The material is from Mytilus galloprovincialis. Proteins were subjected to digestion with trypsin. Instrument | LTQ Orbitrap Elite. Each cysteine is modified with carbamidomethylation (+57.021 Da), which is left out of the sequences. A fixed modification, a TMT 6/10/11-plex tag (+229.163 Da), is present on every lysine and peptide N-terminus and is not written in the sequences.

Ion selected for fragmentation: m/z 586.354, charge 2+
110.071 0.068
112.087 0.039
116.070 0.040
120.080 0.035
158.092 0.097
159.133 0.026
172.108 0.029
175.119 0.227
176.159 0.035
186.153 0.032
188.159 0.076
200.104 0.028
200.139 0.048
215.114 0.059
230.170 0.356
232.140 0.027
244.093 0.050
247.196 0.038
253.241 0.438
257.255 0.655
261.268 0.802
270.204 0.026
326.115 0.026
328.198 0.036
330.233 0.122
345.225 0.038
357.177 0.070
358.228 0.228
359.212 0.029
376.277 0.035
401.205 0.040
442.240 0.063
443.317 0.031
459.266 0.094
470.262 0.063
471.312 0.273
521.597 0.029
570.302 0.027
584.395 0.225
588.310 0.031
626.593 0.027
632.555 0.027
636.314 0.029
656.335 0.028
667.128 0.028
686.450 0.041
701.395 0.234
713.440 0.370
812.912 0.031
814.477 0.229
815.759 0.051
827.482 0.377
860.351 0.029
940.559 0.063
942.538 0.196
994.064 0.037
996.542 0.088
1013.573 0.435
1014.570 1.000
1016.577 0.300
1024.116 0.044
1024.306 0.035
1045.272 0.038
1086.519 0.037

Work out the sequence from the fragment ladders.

The precursor ion at m/z 586.354 carries charge 2+, so its neutral mass is 1170.693 Da.

y series, C-terminal residue first, counted from water plus a proton (19.018):
y1 175.119: +156.101 = R
y2 232.140: +57.021 = G
y3 345.225: +113.085 = L/I
y4 459.266: +114.041 = N
y5 588.310: +129.044 = E
y6 701.395: +113.085 = L/I
y7 814.477: +113.082 = L/I
Spacing between the final y ion and MH+: 357.22 = Q with the terminal +229.16

Series: b; read from: N-terminus; start: a proton (1.007):
b1 358.228: +357.221 = Q with the terminal +229.16
b2 471.312: +113.084 = L/I
b3 584.395: +113.083 = L/I
b4 713.440: +129.045 = E
b5 827.482: +114.042 = N
b6 940.559: +113.077 = L/I
From the final b ion to the whole peptide (MH+ minus water): 213.13 = a gap consistent with G + R, or N + V

The spectrum matches QIIENIGR, whose calculated mass is 1170.692 Da. The mass differences alone cannot distinguish L from I.

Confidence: confident
Interpreted peaks: 112.087 is immonium R-NH3, 158.092 is y1-NH3, 175.119 is y1, 215.114 is y2-NH3, 230.170 is tag ion, 232.140 is y2, 328.198 is y3-NH3, 330.233 is a1, 345.225 is y3, 357.177 is int IEN, 358.228 is b1, 442.240 is y4-NH3, 443.317 is a2, 459.266 is y4, 470.262 is int IIEN, 471.312 is b2, 570.302 is y5-H2O, 584.395 is b3, 588.310 is y5, 701.395 is y6, 713.440 is b4, 814.477 is y7, 827.482 is b5, 940.559 is b6